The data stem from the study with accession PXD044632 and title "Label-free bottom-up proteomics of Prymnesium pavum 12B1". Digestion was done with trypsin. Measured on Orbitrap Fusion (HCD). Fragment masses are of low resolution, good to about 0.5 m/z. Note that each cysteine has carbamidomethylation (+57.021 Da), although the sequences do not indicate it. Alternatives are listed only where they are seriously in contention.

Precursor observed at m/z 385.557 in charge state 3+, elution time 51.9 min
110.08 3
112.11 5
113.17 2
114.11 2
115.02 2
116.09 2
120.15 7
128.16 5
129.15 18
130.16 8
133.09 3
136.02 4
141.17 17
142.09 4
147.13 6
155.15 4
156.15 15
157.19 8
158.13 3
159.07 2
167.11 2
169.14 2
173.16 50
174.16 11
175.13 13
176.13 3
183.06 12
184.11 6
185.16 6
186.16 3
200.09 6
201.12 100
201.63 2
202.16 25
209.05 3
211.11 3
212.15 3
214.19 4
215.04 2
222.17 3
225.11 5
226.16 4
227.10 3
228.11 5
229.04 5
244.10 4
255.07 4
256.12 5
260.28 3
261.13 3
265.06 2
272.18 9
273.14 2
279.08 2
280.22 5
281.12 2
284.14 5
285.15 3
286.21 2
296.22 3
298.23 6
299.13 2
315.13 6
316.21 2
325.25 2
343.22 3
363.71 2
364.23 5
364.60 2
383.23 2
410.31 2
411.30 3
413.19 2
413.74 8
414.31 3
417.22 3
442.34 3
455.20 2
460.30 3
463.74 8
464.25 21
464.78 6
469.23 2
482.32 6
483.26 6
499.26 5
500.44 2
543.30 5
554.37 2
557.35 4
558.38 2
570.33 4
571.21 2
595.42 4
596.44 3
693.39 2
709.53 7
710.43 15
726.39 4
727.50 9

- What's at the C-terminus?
  Arginine [R].

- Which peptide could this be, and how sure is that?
  DITVNIARPR (98%)

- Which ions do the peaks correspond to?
  y1 at 175.13, a2 at 201.12, b2 at 229.04, y2 at 272.18, y7²⁺ at 413.74, y8²⁺ at 464.25, y4 at 499.26, y4 M+1 at 500.44, b5 at 543.30, y6 at 726.39, b7 at 727.50

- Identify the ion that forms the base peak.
  The peak at m/z 201.12 is a2: the first 2 residues (DI), charge 1+, minus CO.

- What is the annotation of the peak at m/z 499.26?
  Peak m/z 499.26 -> y4: the last 4 residues (ARPR), charge 1+.

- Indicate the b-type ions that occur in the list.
  b2, b5 and b7.

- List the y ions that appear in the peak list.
  y1, y2, y4, y6, y7 and y8.